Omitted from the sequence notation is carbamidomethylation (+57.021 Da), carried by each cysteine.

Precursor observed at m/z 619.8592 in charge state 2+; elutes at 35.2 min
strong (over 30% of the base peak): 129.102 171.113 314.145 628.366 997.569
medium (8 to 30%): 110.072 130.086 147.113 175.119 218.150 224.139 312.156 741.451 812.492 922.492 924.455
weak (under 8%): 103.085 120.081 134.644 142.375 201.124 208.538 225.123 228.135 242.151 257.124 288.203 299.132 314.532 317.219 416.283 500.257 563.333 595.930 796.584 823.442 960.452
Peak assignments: 147.113 y1 +K | 218.150 y2 +A | 317.219 y3 +V | 416.283 y4 +V | 628.366 y6 +PD | 741.451 y7 +L | 812.492 y8 +A | 997.569 y10 +GQ | 563.333 y11(2+) +K | 242.151 b2 +(ac)-AK | 823.442 b8 | 922.492 b9 +V | 129.102 y1-H2O | 130.086 y1-NH3 | 201.124 y2-NH3 | 224.139 b2-H2O | 225.123 b2-NH3 | 171.113 VA internal | 257.124 GQA internal | 312.156 PDV internal
Leading candidate: (ac)-AKGQALPDVVAK (85%); alternatively another sequence or form (15%)
Modifications: acetylation on the N-terminus; Molecular formula: C55H95N15O17; Theoretical neutral mass: 1237.7030 Da; Error: +0.7 ppm; Share of listed intensity explained: 73%; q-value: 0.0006; Protein: Cytosolic 10-formyltetrahydrofolate dehydrogenase (ALDH1L1, O75891); Taxon: Homo sapiens; Observed mass: 1237.704 Da; Order taken from the database: G3-Q4, P7-D8

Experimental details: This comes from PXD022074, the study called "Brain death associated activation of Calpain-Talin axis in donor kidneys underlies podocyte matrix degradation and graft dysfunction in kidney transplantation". Material from Homo sapiens was analysed. Experimental condition: run type: fraction series; material: kidney cortex biopsy, pooled; fraction: gel slice 08. For digestion, trypsin was used. Acquisition instrument: Q Exactive HF.